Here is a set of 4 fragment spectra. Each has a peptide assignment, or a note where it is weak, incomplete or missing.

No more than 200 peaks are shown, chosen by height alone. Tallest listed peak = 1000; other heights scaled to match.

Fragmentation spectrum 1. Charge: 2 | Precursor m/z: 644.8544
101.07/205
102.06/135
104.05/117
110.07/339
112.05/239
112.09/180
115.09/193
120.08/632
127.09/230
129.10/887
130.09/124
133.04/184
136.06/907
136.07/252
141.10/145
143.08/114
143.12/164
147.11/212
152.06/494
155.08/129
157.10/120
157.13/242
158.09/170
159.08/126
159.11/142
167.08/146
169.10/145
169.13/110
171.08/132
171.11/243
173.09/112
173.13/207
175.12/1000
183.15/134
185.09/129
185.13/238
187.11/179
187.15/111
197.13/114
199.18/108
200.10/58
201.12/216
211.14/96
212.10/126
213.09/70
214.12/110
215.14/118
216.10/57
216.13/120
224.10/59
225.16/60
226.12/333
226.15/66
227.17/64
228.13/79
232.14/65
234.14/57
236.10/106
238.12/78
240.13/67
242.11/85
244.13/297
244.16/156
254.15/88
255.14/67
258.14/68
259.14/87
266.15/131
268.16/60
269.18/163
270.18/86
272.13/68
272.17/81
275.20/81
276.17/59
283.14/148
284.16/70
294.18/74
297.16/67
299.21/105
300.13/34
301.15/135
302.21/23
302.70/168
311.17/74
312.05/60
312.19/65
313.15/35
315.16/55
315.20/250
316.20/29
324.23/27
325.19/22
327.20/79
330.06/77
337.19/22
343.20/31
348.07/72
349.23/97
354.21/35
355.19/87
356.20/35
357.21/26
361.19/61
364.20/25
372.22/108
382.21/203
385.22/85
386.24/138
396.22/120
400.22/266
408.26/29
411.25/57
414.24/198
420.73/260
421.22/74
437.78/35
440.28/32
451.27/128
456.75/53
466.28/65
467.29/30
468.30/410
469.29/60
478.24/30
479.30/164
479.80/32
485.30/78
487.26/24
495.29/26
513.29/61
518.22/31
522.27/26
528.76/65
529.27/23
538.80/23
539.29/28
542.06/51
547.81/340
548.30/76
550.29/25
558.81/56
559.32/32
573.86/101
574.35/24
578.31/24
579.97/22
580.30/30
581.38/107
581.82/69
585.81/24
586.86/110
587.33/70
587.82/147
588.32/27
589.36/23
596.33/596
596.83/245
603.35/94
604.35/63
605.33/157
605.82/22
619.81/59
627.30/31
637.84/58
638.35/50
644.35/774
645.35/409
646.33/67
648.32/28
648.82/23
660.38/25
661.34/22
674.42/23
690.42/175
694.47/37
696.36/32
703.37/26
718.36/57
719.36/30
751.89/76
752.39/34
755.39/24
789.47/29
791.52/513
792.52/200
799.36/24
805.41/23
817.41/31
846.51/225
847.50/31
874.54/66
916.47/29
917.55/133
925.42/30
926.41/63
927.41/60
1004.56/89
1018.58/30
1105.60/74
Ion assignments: 175.12 y1, 468.30 y4, 581.38 y5, 694.47 y6, 791.52 y7, 216.13 b2, 158.09 y1-NH3, 354.21 y3-NH3, 451.27 y4-NH3, 437.78 y8-H3PO4^2+, 400.22 b4-H3PO4, 917.55 b9-H3PO4, 112.09 immonium R-NH3, 792.52 y7 isotope
Peptide call: KSTT(+79.97)PILPPVR
P(correct): 0.70
Next best: KST(+79.97)TPILPPVR 0.25

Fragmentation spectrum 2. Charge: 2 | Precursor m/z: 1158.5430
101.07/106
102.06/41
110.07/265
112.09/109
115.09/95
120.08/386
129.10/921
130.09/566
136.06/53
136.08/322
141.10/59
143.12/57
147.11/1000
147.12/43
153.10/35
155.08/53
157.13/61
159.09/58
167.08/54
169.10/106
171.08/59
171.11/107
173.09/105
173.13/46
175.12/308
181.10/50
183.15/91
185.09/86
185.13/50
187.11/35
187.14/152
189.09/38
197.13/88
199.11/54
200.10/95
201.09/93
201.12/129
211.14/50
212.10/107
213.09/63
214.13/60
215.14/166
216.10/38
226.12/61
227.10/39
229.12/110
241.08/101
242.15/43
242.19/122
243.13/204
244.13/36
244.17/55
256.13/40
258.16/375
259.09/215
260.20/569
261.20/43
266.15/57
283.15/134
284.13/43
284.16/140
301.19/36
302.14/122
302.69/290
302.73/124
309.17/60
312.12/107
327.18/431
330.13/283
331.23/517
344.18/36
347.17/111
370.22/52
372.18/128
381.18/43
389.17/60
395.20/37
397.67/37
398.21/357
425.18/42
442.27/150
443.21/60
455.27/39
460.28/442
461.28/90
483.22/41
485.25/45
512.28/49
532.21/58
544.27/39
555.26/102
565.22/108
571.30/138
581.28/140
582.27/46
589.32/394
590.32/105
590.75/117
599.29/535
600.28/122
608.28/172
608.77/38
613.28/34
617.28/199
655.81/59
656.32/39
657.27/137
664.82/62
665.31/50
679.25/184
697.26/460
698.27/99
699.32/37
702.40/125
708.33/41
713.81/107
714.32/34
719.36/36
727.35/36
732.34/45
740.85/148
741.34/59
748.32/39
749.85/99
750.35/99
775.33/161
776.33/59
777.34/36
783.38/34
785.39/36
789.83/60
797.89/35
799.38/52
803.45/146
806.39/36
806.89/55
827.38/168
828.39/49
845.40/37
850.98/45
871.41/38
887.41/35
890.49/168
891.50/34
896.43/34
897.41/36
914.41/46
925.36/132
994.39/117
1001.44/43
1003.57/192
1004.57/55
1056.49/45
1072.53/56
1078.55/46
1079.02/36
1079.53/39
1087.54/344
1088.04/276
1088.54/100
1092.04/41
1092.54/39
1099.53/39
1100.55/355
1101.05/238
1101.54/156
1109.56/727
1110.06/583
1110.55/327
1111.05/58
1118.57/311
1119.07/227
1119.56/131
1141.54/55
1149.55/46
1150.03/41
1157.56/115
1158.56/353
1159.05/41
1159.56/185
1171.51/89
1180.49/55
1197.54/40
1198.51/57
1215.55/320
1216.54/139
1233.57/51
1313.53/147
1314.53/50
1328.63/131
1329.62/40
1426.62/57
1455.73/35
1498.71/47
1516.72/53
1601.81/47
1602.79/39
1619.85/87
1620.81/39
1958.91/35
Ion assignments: 147.11 y1, 260.20 y2, 331.23 y3, 460.28 y4, 589.32 y5, 702.40 y6, 803.45 y7, 890.49 y8, 1003.57 y9, 1619.85 y15, 258.16 b2, 697.26 b6, 925.36 b8, 1198.51 b11, 1313.53 b12, 657.27 b12^2+, 1426.62 b13, 713.81 b13^2+, 129.10 y1-H2O, 130.09 y1-NH3, 242.19 y2-H2O, 442.27 y4-H2O, 571.30 y5-H2O, 1601.81 y15-H2O, 1602.79 y15-NH3, 327.18 b3-H3PO4, 398.21 b4-H3PO4, 485.25 b5-H3PO4, 565.22 b5-H2O, 599.29 b6-H3PO4, 679.25 b6-H2O, 827.38 b8-H3PO4, 914.41 b9-H3PO4, 994.39 b9-H2O, 1001.44 b10-H3PO4, 1180.49 b11-H2O, 590.75 b11-H2O^2+, 1215.55 b12-H3PO4, 608.28 b12-H3PO4^2+, 1328.63 b13-H3PO4, 664.82 b13-H3PO4^2+, 708.33 b14-H3PO4^2+, 748.32 b14-H2O^2+, 1516.72 b15-H3PO4, 1958.91 b19-H3PO4, 1109.56 parent-H3PO4^2+, 1149.55 parent-H2O^2+, 1150.03 parent-NH3^2+, 157.13 int. AL-CO, 169.10 int. SV-H2O, 171.08 int. ST-H2O, 173.09 int. EA-CO, 173.13 int. LS-CO, 185.13 int. AL, 187.11 int. SV, 187.14 int. TI-CO, 189.09 int. ST, 197.13 int. TI-H2O, 201.09 int. EA, 201.12 int. LS, 212.10 int. NP, 215.14 int. TI, 229.12 int. DL, 241.08 int. EE-H2O, 243.13 int. IE, 259.09 int. EE, 284.13 int. SVD-H2O, 302.14 int. SVD, 312.12 int. EEA-H2O, 330.13 int. EEA, 344.18 int. TIE, 372.18 int. IEE, 443.21 int. IEEA, 102.06 immonium E, 112.09 immonium R-NH3, 261.20 y2 isotope, 461.28 y4 isotope, 590.32 y5 isotope, 698.27 b6 isotope, 714.32 b13^2+ isotope, 828.39 b8-H3PO4 isotope, 891.50 y8 isotope, 1004.57 y9 isotope, 1110.06 parent-H3PO4^2+ isotope, 1110.55 parent-H3PO4^2+ 2nd isotope, 1111.05 parent-H3PO4^2+ 3rd isotope, 1216.54 b12-H3PO4 isotope, 1314.53 b12 isotope, 1329.62 b13-H3PO4 isotope
Peptide call: RTS(+79.97)ASNPMSSVDLSTIEEALK
P(correct): 0.90
Next best: RT(+79.97)SASNPMSSVDLSTIEEALK 0.05

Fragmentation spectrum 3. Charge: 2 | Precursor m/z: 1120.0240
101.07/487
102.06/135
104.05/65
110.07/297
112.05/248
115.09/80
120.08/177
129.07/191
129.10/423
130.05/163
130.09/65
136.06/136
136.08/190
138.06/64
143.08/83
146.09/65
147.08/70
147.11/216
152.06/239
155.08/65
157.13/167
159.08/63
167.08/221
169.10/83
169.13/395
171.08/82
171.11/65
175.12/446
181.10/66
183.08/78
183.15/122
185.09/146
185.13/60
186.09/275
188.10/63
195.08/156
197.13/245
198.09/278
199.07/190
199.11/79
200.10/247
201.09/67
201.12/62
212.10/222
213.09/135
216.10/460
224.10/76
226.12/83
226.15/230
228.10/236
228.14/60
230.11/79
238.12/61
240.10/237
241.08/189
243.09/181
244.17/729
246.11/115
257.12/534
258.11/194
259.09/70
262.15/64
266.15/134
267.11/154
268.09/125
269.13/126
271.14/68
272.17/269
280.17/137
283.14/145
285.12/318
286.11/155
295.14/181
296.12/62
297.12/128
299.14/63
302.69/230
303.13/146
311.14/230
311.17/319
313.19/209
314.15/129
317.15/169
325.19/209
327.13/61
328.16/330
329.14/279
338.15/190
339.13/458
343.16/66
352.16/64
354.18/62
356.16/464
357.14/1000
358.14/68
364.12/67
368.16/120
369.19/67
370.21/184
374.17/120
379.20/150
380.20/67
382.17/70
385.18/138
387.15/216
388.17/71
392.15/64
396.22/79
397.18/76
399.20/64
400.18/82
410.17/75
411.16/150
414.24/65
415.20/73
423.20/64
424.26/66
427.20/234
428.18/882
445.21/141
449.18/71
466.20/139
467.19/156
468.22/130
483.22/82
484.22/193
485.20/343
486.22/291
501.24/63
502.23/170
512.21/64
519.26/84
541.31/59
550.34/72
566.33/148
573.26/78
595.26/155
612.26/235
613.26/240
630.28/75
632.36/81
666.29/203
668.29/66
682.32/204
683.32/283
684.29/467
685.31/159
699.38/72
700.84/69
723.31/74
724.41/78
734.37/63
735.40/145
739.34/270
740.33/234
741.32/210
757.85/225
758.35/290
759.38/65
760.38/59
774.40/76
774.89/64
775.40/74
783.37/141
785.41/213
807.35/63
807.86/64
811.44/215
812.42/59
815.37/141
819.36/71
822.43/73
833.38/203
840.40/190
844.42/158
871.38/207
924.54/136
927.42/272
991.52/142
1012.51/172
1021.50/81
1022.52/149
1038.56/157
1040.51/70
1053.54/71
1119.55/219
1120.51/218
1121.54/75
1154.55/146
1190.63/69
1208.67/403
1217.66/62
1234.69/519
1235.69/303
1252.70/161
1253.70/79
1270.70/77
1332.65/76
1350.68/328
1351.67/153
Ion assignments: 147.11 y1, 244.17 y2, 411.16 y3, 512.21 y4, 682.32 y6, 783.37 y7, 840.40 y8, 927.42 y9, 1040.51 y10, 1154.55 y11, 1350.68 y13, 216.10 b2, 303.13 b3, 374.17 b4, 445.21 b5, 502.23 b6, 630.28 b7, 758.35 b9, 129.10 y1-H2O, 130.09 y1-NH3, 226.15 y2-H2O, 313.19 y3-H3PO4, 414.24 y4-H3PO4, 1252.70 y13-H3PO4, 1332.65 y13-H2O, 198.09 b2-H2O, 199.07 b2-NH3, 285.12 b3-H2O, 286.11 b3-NH3, 356.16 b4-H2O, 357.14 b4-NH3, 427.20 b5-H2O, 428.18 b5-NH3, 484.22 b6-H2O, 485.20 b6-NH3, 613.26 b7-NH3, 683.32 b8-H2O, 684.29 b8-NH3, 740.33 b9-H2O, 741.32 b9-NH3, 871.38 b10-H2O, 101.07 a1, 188.10 a2, 115.09 int. AA-CO, 129.07 int. AG, 143.08 int. AA, 159.08 int. SA, 169.13 int. PV-CO, 171.11 int. GL, 186.09 int. GQ, 197.13 int. PV, 200.10 int. QA, 201.12 int. LS, 212.10 int. SAA-H2O, 228.10 int. SSA-H2O, 228.14 int. NL, 230.11 int. SAA, 246.11 int. SSA, 257.12 int. AGQ, 311.17 int. PVN, 314.15 int. GQAG, 317.15 int. SSAA, 328.16 int. AAGQ, 388.17 int. QAGM, 104.05 immonium M, 358.14 b4-NH3 isotope, 1253.70 y13-H3PO4 isotope
Peptide call: QSSAAGQAGMPVNLSGTGLTS(+79.97)PK
P(correct): 0.99

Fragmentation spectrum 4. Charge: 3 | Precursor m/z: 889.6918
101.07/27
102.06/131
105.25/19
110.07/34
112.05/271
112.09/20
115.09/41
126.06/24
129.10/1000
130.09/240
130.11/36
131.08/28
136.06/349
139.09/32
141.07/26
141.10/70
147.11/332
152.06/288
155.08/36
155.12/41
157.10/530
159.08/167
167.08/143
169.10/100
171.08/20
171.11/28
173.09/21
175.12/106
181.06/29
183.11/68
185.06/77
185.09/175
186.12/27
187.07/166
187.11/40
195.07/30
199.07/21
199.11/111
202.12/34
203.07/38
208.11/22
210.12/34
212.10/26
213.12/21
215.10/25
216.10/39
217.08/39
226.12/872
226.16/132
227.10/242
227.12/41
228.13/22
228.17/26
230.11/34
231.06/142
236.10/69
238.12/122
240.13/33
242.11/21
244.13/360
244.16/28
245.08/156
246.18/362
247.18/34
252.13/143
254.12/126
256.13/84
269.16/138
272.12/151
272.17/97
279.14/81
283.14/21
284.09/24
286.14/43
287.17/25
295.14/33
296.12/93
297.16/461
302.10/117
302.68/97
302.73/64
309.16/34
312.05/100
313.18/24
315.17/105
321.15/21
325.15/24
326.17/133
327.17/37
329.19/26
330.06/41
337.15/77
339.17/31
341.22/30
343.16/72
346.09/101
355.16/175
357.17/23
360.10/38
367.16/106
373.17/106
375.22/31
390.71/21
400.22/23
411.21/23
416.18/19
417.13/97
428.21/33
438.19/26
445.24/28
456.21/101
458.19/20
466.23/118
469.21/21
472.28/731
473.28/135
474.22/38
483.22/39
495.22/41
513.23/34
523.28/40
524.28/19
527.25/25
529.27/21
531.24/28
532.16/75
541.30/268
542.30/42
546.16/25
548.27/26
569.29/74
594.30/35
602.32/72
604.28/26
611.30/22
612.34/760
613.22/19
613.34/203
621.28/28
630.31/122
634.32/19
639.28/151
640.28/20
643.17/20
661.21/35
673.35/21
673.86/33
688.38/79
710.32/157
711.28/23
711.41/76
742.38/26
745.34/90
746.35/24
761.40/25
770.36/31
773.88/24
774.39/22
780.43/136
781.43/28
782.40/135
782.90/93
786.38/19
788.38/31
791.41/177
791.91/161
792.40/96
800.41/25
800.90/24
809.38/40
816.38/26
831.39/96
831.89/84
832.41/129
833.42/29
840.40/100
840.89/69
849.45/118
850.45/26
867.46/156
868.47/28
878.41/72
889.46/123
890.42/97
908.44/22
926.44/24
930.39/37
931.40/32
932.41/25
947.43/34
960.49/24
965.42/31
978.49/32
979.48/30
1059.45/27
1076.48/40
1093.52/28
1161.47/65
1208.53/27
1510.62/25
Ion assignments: 147.11 y1, 246.18 y2, 375.22 y3, 472.28 y4, 639.28 y5, 710.32 y6, 809.38 y7, 157.10 b2, 244.13 b3, 315.17 b4, 788.38 b9, 130.09 y1-NH3, 228.17 y2-H2O, 541.30 y5-H3PO4, 612.34 y6-H3PO4, 711.41 y7-H3PO4, 878.41 y8-H3PO4, 483.22 y9-H3PO4^2+, 139.09 b2-H2O, 226.12 b3-H2O, 297.16 b4-H2O, 770.36 b9-H2O, 129.10 a2, 287.17 a4, 131.08 int. SA-CO, 141.07 int. SA-H2O, 141.10 int. AP-CO, 159.08 int. SA, 167.08 int. PS-H2O, 169.10 int. AP, 171.11 int. VA, 185.09 int. PS, 187.07 int. DA, 187.11 int. VS, 199.07 int. ES-H2O, 199.11 int. PE-CO, 203.07 int. DD-CO, 215.10 int. VD, 217.08 int. ES, 227.10 int. PE, 231.06 int. DD, 238.12 int. SAP-H2O, 245.08 int. DE, 254.12 int. PSS-H2O, 256.13 int. SAP, 272.12 int. PSS, 286.14 int. VDA, 302.10 int. DAD, 326.17 int. PEV, 343.16 int. SAPS, 346.09 int. DDD, 360.10 int. DDE, 373.17 int. PSST, 417.13 int. DADD, 531.24 int. PSSTTG, 102.06 immonium E, 130.11 a2 isotope, 227.12 b3-H2O isotope, 247.18 y2 isotope, 473.28 y4 isotope, 542.30 y5-H3PO4 isotope, 613.34 y6-H3PO4 isotope, 640.28 y5 isotope
Peptide call: GVSAPSSTTGVDADDDESS(+79.97)VAS(+79.97)PEVK
P(correct): 0.50
Next best: GVSAPSSTTGVDADDDES(+79.97)SVAS(+79.97)PEVK 0.35

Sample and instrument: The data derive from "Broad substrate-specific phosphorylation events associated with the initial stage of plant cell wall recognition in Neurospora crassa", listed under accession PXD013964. Taxonomy: Neurospora crassa. Digested with trypsin. Instrument for these spectra: Q Exactive.